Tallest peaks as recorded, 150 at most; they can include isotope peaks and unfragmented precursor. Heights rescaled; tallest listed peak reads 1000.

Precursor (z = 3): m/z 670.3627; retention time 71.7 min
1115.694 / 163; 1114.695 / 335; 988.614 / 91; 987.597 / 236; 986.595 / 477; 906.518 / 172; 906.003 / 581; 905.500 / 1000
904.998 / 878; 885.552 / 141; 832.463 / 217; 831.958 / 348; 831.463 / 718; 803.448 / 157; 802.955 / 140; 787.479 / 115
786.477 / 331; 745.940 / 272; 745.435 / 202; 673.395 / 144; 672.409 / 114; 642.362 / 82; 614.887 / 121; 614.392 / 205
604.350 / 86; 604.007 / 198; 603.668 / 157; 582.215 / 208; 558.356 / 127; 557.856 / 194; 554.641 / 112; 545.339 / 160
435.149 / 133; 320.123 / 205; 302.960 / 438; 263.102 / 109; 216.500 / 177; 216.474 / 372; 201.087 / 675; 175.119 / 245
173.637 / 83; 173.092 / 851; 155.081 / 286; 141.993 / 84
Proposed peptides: {"AEFGDFDIKTVLQEIKR": "99%"}
Calculated monoisotopic mass: 2008.0629 Da | Mass error: +1.7 ppm | Intensity explained: 80% | Bonds covered: 12 of 16 | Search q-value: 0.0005 | Protein's organism: Homo sapiens
Ions assigned: 173.092 a2 | 175.119 y1 | 201.087 b2 | 263.102 internal-DF | 320.123 internal-FGD | 435.149 internal-GDFD | 545.339 y4 | 554.641 y14³⁺ | 557.856 y9²⁺ | 558.356 y9²⁺ isotope | 603.668 y15³⁺ | 604.007 y15³⁺ isotope | 614.392 y10²⁺ | 673.395 y5 | 745.435 y12²⁺ | 745.940 y12²⁺ isotope | 786.477 y6 | 787.479 y6 isotope | 802.955 y13²⁺ | 831.463 y14²⁺ | 831.958 y14²⁺ isotope | 832.463 y14²⁺ 2nd isotope | 885.552 y7 | 904.998 y15²⁺ | 905.500 y15²⁺ isotope | 906.003 y15²⁺ 2nd isotope | 986.595 y8 | 987.597 y8 isotope | 1114.695 y9 | 1115.694 y9 isotope

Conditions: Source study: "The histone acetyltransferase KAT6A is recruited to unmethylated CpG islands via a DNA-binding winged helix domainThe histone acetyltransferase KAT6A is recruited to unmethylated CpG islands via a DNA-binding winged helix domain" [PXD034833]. In terms of species, the sample is from Homo sapiens. Conditions of this sample: strain: HEK293; material: cells; extract: FLAG immunoprecipitation. Enzymatic digestion was performed using trypsin. Recorded with HCD fragmentation (instrument: Q Exactive HF).